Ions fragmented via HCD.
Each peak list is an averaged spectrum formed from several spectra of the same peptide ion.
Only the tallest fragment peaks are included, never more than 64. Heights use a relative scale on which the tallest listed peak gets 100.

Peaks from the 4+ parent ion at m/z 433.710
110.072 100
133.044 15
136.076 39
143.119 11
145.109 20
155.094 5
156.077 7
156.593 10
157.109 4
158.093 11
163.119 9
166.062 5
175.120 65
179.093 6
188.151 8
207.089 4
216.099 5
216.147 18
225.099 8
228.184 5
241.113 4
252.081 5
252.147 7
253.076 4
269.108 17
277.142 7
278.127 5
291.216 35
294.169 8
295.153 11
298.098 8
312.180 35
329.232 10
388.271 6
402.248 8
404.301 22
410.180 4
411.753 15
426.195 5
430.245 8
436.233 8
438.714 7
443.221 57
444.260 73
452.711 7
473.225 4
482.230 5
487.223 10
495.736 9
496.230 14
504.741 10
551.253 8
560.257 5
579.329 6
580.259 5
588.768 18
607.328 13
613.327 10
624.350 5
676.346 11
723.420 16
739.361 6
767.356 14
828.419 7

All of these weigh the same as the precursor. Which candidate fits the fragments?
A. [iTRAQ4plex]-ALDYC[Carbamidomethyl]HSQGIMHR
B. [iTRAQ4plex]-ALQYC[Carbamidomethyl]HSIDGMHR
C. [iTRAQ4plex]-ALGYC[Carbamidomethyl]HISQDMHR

Final answer: A, [iTRAQ4plex]-ALDYC[Carbamidomethyl]HSQGIMHR.

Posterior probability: 99%
Annotation: {"y1": 175.120, "y2": 312.180, "y2^2": 156.593, "y3": 443.221, "y5": 613.327, "y7": 828.419, "b1": 216.147, "b2": 329.232, "b3": 444.260, "b4": 607.328, "b5": 767.356, "b6^2": 452.711, "b7^2": 496.230, "b8^2": 560.257, "b9^2": 588.768, "y1-18": 157.109, "y1-17": 158.093, "y2-18": 294.169, "y2-17": 295.153, "y3-17": 426.195, "b7-18^2": 487.223, "b8-18^2": 551.253, "b9-17^2": 580.259, "a1": 188.151, "a4": 579.329, "a5": 739.361, "int HS-18": 207.089, "int SQ": 216.099, "int HS": 225.099, "int MH-28": 241.113, "int MH": 269.108, "int C[Carbamidomethyl]H": 298.098, "int HSQG": 410.180, "Imm-H": 110.072, "Imm-C(cam)": 133.044, "Imm-Y": 136.076, "tag ion": 145.109}